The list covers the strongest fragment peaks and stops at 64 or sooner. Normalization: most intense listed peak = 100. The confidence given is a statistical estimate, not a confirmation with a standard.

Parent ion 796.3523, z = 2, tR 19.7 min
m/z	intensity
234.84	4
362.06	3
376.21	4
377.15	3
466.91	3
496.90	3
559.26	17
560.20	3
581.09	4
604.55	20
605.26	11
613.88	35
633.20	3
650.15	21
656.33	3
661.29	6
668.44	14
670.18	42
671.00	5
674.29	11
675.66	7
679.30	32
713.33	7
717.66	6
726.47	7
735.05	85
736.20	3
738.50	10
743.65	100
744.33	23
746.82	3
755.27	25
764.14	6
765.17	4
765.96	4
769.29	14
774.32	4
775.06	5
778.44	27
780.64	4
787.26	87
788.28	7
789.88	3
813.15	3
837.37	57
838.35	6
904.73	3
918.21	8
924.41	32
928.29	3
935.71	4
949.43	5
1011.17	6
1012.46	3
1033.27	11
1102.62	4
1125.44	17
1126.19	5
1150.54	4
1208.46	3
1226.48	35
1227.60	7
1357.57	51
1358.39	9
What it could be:
1. [+229.1629]-DTLDYSSNTMES (very high, 99%)
Mods: a TMT 6/10/11-plex tag on the N-terminus
Calculated monoisotopic mass: 1590.6922 Da
Precursor error: -1.4 ppm
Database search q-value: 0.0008
Organism: Homo sapiens
Neutral mass: 1590.690 Da
Labelled peaks:
559.26 → b3
560.20 → b3 13C
581.09 → y5
650.15 → y6-H2O
656.33 → b4-H2O
674.29 → b4
755.27 → y7
787.26 → p-H2O++
837.37 → b5
838.35 → b5 13C
918.21 → y8
924.41 → b6
1033.27 → y9
1125.44 → b8
1208.46 → b9-H2O
1226.48 → b9
1227.60 → b9 13C
1357.57 → b10
1358.39 → b10 13C

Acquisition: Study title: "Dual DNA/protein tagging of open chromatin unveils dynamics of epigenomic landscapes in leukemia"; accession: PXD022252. Taxon: Homo sapiens. Sample conditions: material: nuclear lysate; extract: streptavidin enrichment of biotin-tagged chromatin proteins. The proteins underwent trypsin digestion. The fragmentation method was CID, and the measurements were made on LTQ Orbitrap. Fragment masses are of low resolution, good to about 0.5 m/z.